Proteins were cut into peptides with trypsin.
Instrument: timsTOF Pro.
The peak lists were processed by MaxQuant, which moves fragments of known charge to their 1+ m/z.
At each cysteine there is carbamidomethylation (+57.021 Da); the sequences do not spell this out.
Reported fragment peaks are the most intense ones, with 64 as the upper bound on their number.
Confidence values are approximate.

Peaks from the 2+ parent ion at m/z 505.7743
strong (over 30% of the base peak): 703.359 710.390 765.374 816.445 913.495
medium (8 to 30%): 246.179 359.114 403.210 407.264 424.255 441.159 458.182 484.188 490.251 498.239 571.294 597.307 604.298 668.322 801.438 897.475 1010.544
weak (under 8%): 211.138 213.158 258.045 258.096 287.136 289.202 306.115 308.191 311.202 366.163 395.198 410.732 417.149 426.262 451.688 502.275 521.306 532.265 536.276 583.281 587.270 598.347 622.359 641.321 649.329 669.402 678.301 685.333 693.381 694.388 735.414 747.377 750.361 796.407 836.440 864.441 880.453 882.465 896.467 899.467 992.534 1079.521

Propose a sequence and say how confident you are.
{"PPLVNEDVK": 0.99}

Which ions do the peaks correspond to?
b7 = 765.374, y8 = 913.495, y7 = 816.445, y6 = 703.359, y5 = 604.298, internal-PLVNED = 668.322, parent = 1010.544, internal-PLVN = 424.255, y2 = 246.179, b4 = 407.264, y4 = 490.251, b3 = 308.191, y5-NH3 = 587.270, b5 = 521.306, b8 = 864.441, internal-LV = 213.158, y8-NH3 = 896.467